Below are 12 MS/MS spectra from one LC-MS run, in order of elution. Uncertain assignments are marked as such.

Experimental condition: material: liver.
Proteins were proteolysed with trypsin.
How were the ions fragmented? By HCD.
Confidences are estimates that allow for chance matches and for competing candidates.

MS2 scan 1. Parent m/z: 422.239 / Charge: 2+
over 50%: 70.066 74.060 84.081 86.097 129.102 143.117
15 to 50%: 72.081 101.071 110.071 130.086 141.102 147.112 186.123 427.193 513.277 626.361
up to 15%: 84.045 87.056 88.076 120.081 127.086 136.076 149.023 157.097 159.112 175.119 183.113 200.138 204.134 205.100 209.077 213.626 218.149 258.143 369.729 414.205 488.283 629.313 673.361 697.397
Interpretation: [+57.0215]-LGQGGVQK
Match probability: 40%
Precursor neutral mass: 842.463 Da
Peak assignments: 143.117: a1+ | 129.102: y1-H2O+ | 86.097: L/I immonium | 84.081: K-NH3 immonium | 147.112: y1+ | 72.081: V immonium | 130.086: y1-NH3+ | 101.071: Q immonium | 673.361: y7+ | 84.045: Q-NH3 immonium | 488.283: y5+ | 258.143: y2-NH3+ | 200.138: a2+

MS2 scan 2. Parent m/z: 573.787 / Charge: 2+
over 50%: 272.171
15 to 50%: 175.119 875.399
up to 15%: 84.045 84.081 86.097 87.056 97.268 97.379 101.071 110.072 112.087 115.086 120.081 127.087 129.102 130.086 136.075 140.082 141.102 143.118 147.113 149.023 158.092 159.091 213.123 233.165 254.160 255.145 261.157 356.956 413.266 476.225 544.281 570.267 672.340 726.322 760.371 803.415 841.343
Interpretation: [+57.0215]-RFDGVQDPR
Match probability: 45%
Not ruled out: RFD[+57.0215]GVQDPR (20%)
Localization is not certain.
Precursor neutral mass: 1145.559 Da
Peak assignments under the best match: 272.171: y2+ | 875.399: b7+ | 175.119: y1+ | 476.225: b3+ | 101.071: Q immonium | 255.145: y2-NH3+ | 120.081: F immonium | 84.045: Q-NH3 immonium | 254.160: y2-H2O+ | 158.092: y1-NH3+ | 112.087: R-NH3 immonium | 760.371: b6+

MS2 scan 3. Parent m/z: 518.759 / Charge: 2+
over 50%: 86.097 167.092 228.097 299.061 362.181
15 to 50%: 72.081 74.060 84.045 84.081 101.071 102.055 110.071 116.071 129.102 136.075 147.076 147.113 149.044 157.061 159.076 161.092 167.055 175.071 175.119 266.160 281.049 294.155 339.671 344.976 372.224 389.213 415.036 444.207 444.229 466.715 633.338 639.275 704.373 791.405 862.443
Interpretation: SSASAIMGNAK
Match probability: 99%
Formula: C41H73N13O16S | Calculated mass: 1035.5019 Da | Precursor neutral mass: 1035.503 Da
Peak assignments: 86.097: L/I immonium | 228.097: b3-H2O+ | 147.076: a2+ | 129.102: y1-H2O+ | 157.061: b2-H2O+ | 175.071: b2+ | 791.405: y8+ | 389.213: y4+ | 84.081: K-NH3 immonium | 633.338: y6+ | 704.373: y7+ | 147.113: y1+ | 862.443: y9+

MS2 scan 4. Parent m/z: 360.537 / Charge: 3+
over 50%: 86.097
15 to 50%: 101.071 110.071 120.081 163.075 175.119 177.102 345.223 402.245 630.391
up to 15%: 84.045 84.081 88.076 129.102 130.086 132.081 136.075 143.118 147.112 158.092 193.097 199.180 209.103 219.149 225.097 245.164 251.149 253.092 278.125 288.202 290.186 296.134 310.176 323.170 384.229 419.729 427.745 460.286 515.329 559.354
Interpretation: [+57.0215]-ALHDQLGLR
Match probability: 50%
Precursor neutral mass: 1078.589 Da
Peak assignments: 86.097: L/I immonium | 110.071: H immonium | 345.223: y3+ | 101.071: a1+ | 175.119: y1+ | 225.097: internal-HD-CO | 84.045: Q-NH3 immonium | 419.729: y7++ | 158.092: y1-NH3+ | 288.202: y2+ | 251.149: internal-LH | 253.092: internal-HD

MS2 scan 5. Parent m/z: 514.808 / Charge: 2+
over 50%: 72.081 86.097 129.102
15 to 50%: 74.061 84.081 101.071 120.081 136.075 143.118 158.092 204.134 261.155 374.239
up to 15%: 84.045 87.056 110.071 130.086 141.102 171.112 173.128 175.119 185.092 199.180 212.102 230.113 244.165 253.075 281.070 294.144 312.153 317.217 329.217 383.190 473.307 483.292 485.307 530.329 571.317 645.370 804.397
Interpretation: [+57.0215]-ATAVVVNIGK
Match probability: 40%
Precursor neutral mass: 1027.601 Da
Peak assignments: 86.097: L/I immonium | 129.102: y1-H2O+ | 72.081: V immonium | 84.081: K-NH3 immonium | 74.061: T immonium | 204.134: y2+ | 101.071: a1+ | 317.217: y3+ | 212.102: b2-H2O+ | 130.086: y1-NH3+ | 230.113: b2+ | 87.056: N immonium | 530.329: y5+

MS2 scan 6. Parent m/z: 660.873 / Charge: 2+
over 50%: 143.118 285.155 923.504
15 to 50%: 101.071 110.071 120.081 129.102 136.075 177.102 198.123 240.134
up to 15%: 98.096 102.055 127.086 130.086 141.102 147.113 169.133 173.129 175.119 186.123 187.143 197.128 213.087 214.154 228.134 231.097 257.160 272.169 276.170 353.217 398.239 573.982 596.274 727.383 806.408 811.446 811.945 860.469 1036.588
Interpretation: [+57.0215]-LNIPVNQVNPR
Match probability: 70%
Precursor neutral mass: 1319.731 Da
Peak assignments: 923.504: y8+ | 143.118: a1+ | 285.155: b2+ | 101.071: Q immonium | 169.133: internal-PV-CO | 175.119: y1+ | 197.128: internal-PV | 1036.588: y9+ | 398.239: b3+ | 727.383: y6+ | 272.169: y2+ | 257.160: a2+ | 228.134: internal-NI

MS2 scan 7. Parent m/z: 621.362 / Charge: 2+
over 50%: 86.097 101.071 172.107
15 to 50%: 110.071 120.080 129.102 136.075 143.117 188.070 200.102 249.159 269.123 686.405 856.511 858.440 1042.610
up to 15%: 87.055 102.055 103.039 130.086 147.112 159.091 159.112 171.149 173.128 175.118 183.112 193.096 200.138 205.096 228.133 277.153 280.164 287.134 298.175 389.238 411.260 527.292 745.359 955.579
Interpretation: unknown
Precursor neutral mass: 1240.709 Da

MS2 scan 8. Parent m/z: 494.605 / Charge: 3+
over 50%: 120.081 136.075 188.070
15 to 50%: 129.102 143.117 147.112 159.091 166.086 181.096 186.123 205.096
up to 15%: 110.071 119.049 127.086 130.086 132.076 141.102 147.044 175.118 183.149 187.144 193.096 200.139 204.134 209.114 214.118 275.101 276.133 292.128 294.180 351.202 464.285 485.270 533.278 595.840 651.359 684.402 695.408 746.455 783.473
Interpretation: YQLDKD[+57.0215]GVVLFK
Match probability: 10%
Not ruled out: YQLD[+57.0215]KDGVVLFK (10%); YQLDK[+57.0215]DGVVLFK (10%)
Localization is not certain.
Precursor neutral mass: 1480.793 Da
Peak assignments under the best match: 136.075: Y immonium | 120.081: F immonium | 129.102: y1-H2O+ | 147.112: y1+ | 485.270: internal-QLDK | 294.180: y2+ | 130.086: y1-NH3+ | 292.128: b2+ | 204.134: y3++ | 651.359: y11-NH3++ | 595.840: y10++ | 275.101: b2-NH3+

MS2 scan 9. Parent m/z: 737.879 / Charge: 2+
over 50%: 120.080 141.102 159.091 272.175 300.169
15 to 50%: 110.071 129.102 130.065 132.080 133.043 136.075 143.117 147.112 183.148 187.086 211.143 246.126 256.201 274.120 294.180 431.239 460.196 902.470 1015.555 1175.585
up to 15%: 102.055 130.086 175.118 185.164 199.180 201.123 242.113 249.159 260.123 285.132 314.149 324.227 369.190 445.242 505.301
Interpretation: LWC[+57.0215]IEQTLHFK
Match probability: 99%
Formula: C69H103N17O17S | Calculated mass: 1473.7439 Da | Precursor neutral mass: 1473.743 Da
Peak assignments: 272.175: a2+ | 120.080: F immonium | 300.169: b2+ | 159.091: W immonium | 1175.585: y9+ | 110.071: H immonium | 431.239: y3+ | 246.126: internal-C[+57.0215]I-CO | 129.102: y1-H2O+ | 902.470: y7+ | 1015.555: y8+ | 133.043: C(cam) immonium | 294.180: y2+ | 460.196: b3+ | 147.112: y1+ | 274.120: internal-C[+57.0215]I | 102.055: E immonium | 285.132: internal-HF | 130.086: y1-NH3+

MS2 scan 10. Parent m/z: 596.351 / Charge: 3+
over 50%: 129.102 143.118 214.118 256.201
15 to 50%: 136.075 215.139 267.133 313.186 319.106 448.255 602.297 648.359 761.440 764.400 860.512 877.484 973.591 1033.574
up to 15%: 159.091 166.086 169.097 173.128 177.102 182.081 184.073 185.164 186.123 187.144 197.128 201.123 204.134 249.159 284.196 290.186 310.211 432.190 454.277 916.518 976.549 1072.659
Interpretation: [+57.0215]-LLGNM[+15.9949]IVIVLGHHLGK
Match probability: 70%
Precursor neutral mass: 1786.031 Da
Peak assignments: 143.118: a1+ | 129.102: y1-H2O+ | 256.201: a2+ | 973.591: y9+ | 648.359: y6+ | 319.106: internal-GNM[+15.9949] | 602.297: b5+ | 761.440: y7+ | 860.512: y8+ | 186.123: y2-H2O+ | 1072.659: y10+ | 204.134: y2+ | 454.277: y4+ | 432.190: internal-LGNM[+15.9949] | 284.196: b2+

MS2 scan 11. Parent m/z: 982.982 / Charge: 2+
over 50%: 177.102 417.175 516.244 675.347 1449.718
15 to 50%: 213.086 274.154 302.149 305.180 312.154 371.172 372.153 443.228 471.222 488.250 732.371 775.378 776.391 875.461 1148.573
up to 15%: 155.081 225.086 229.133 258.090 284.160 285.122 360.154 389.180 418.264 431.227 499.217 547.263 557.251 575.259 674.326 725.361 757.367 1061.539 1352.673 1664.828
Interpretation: [+57.0215]-FPDVPGFSWVTPC[+57.0215]ISAK
Match probability: 70%
Precursor neutral mass: 1963.949 Da
Peak assignments: 417.175: b3+ | 675.347: y6+ | 1449.718: y13+ | 177.102: a1+ | 516.244: b4+ | 488.250: a4+ | 776.391: y7+ | 213.086: internal-PD | 312.154: internal-PDV | 302.149: b2+ | 274.154: a2+ | 1148.573: y10+ | 875.461: y8+ | 371.172: internal-PC[+57.0215]I | 305.180: y3+ | 258.090: internal-PC[+57.0215] | 674.326: internal-PGFSWV | 1061.539: y9+ | 575.259: internal-PGFSW | 725.361: y13++ | 1352.673: y12+ | 389.180: a3+ | 155.081: internal-PG | 418.264: y4+

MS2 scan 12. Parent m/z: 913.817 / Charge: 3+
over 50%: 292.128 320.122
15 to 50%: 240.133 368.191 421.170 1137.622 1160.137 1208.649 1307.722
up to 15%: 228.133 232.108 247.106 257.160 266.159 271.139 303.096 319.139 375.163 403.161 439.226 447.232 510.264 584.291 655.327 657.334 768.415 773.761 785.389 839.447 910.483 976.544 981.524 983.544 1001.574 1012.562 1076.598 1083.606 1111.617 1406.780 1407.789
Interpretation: [+57.0215]-DFTPAAQAAFQKVVAGVAAALAHKYH
Match probability: 75%
Precursor neutral mass: 2738.429 Da
Peak assignments: 292.128: a2+ | 320.122: b2+ | 1160.137: y23++ | 421.170: b3+ | 1307.722: y13+ | 368.191: internal-PAAQ | 240.133: internal-PAA | 1208.649: y12+ | 1137.622: y11+ | 981.524: y9+ | 584.291: y4+ | 447.232: y3+ | 510.264: internal-PAAQAA | 839.447: y7+ | 319.139: y2+ | 1407.789: y14+ 13C | 1406.780: y14+ | 257.160: internal-QK | 266.159: internal-HK | 439.226: internal-PAAQA | 655.327: y5+ | 1111.617: y22++ | 910.483: y8+ | 403.161: b3-H2O+ | 271.139: internal-AAQ | 768.415: y6+ | 773.761: y23+++ | 228.133: internal-VAG | 976.544: y19++